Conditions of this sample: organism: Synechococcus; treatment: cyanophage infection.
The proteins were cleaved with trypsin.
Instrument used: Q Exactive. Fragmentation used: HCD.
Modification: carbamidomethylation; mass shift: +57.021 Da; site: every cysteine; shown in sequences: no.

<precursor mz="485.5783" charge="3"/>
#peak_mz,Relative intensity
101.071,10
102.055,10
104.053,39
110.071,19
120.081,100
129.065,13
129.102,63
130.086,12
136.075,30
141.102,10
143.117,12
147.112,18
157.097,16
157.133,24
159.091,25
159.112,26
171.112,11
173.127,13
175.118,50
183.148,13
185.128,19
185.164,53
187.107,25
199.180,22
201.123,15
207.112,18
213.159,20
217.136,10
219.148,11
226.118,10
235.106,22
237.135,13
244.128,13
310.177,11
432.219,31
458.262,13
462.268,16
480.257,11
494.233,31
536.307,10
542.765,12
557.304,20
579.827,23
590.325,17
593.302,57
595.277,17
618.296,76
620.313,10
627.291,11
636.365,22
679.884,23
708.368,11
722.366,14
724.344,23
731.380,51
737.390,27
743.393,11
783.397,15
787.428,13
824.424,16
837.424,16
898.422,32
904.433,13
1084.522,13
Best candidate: VHEQVMLWQER
Certainty: 0.99
Modified residues: none | Formula: C64H99N19O18S | Theoretical neutral mass: 1453.7136 Da | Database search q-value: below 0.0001 | Observed mass: 1453.713 Da | Order not shown by the fragments: V1-H2, E3-Q4, Q9-E10
Fragment assignments:
101.071	immonium Q
102.055	immonium E
104.053	immonium M
110.071	immonium H
159.091	immonium W
175.118	y1
237.135	b2
432.219	y3
494.233	b4
593.302	b5
618.296	y4
724.344	b6
731.380	y5
837.424	b7